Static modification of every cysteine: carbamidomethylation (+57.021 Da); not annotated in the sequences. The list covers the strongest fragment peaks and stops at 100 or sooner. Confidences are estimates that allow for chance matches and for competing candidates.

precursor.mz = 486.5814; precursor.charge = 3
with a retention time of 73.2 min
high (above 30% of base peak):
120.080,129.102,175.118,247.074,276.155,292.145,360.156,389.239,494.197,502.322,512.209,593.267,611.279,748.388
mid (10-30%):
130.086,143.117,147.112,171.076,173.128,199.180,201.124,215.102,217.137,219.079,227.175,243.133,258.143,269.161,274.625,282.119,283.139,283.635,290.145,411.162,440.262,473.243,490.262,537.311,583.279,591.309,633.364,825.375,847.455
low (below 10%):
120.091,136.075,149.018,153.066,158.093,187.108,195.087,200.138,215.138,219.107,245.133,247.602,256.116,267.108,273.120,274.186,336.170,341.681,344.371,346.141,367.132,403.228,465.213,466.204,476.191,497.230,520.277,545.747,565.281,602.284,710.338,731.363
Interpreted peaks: {"y6": 748.388, "y1-H2O": 129.102, "b6-H2O": 593.267, "b5": 512.209, "y3": 389.239, "b6": 611.279, "b5-H2O": 494.197, "y4": 502.322, "int(DML)": 360.156, "int(DM)": 247.074, "y2": 276.155, "y1": 147.112, "y5": 633.364, "y2-H2O": 258.143, "b4": 411.162, "int(DM-CO)": 219.079, "b3": 282.119, "b8": 825.375, "y7": 847.455, "y1-NH3": 130.086, "int(VD)": 215.102, "int(TV)": 201.124, "int(LL-CO)": 199.180, "int(ML-CO)": 217.137, "int(LE)": 243.133, "int(LL)": 227.175, "a6": 583.279, "int(DMLL)": 473.243, "int(TV-CO)": 173.128, "int(HE)": 267.108, "int(ML)": 245.133, "int(VDM)": 346.141, "b5-H2O^2": 247.602, "int(LE-CO)": 215.138, "int(VD-CO)": 187.108, "y6-NH3": 731.363, "int(GH)": 195.087, "b7": 710.338}
First choice: SGHETVVDMLLEK
Probability: 0.99
PTMs: none
Calculated mass: 1456.7232 Da
Precursor mass error: -0.6 ppm
Share of listed intensity explained: 64%
Bond coverage: 10 of 12
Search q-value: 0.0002
Stretches of unproven order: S1-H3

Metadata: Protein cleavage by trypsin. Which instrument? Q Exactive HF.